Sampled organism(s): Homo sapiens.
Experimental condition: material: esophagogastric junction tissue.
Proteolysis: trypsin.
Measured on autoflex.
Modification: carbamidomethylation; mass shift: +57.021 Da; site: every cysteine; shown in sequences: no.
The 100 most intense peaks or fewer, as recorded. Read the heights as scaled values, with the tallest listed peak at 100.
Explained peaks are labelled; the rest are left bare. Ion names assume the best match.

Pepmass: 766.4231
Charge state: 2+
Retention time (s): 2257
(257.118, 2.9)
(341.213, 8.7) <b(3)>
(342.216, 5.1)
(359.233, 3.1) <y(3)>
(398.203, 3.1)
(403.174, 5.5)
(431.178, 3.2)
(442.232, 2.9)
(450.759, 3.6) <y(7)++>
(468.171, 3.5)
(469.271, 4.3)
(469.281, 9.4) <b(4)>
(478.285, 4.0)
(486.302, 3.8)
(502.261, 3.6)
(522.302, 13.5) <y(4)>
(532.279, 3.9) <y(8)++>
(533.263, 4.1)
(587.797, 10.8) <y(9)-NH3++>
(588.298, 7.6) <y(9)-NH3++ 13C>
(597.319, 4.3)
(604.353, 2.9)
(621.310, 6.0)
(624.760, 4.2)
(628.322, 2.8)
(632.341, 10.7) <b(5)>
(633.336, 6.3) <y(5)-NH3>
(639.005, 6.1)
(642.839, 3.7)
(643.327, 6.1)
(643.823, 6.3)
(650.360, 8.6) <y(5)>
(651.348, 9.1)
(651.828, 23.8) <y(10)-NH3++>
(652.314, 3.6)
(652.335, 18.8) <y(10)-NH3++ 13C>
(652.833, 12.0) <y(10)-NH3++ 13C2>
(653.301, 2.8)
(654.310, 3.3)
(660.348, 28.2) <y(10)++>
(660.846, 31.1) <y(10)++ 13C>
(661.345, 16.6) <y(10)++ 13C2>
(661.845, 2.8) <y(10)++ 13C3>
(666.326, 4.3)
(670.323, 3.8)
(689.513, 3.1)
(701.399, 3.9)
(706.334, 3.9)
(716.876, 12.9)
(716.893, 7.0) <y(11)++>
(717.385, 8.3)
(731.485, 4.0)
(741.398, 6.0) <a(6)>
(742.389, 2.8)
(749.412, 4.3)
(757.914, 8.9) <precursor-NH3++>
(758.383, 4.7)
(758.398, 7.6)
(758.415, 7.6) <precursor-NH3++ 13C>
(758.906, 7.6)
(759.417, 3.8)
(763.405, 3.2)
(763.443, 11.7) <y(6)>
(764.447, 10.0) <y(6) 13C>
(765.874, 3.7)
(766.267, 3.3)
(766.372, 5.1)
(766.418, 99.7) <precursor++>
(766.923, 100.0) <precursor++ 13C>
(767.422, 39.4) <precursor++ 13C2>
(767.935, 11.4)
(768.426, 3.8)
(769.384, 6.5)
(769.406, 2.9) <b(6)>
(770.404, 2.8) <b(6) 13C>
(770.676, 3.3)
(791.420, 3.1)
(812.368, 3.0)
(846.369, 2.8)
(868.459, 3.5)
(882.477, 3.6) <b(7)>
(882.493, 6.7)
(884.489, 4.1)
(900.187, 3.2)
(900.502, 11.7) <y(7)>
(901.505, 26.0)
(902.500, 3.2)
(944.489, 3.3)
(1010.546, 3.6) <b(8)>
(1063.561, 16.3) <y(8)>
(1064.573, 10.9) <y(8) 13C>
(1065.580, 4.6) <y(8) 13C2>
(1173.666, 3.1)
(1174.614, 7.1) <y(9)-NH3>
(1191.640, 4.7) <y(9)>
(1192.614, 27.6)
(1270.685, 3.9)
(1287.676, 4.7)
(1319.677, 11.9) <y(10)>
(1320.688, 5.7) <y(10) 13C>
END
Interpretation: VIQQYHLQYLAR, 99%
Modified residues: none | Elemental formula: C71H110N20O18 | Precursor mass error: +0.6 ppm | Bonds covered: 9 of 11 | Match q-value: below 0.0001 | Protein's organism: Homo sapiens | Observed mass: 1530.832 Da | Residues the ladder does not order: L10-R12